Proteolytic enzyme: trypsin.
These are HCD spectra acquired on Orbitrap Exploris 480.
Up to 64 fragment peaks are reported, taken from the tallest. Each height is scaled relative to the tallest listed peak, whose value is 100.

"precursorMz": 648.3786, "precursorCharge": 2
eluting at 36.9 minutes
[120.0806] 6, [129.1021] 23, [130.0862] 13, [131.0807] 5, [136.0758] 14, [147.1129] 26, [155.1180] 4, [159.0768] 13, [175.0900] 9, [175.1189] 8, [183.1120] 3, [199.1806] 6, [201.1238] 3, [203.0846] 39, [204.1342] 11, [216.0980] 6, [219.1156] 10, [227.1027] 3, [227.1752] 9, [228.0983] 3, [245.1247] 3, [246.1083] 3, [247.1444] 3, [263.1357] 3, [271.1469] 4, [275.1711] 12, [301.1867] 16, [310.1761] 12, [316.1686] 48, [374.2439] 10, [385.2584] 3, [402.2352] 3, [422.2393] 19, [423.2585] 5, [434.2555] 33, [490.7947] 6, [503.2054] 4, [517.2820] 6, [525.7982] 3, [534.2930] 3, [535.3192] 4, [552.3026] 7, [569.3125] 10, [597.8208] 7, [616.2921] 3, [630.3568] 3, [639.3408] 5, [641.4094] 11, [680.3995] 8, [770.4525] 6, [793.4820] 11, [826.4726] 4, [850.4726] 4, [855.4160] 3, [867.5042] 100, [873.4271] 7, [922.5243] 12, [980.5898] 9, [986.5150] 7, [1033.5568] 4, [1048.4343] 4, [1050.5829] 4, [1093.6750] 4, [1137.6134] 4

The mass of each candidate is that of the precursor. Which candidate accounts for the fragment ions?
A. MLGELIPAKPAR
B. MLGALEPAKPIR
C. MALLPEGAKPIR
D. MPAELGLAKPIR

C fits best.

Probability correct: 0.99
Identified fragments:
a2: 175.0900
y1: 175.1189
internal LL-CO: 199.1806
b2: 203.0846
internal PE: 227.1027
internal LL: 227.1752
b3: 316.1686
y3: 385.2584
y8^2: 434.2555
y9^2: 490.7947
y6: 641.4094
y7: 770.4525
y8-NH3: 850.4726
y8: 867.5042
y9: 980.5898
y10: 1093.6750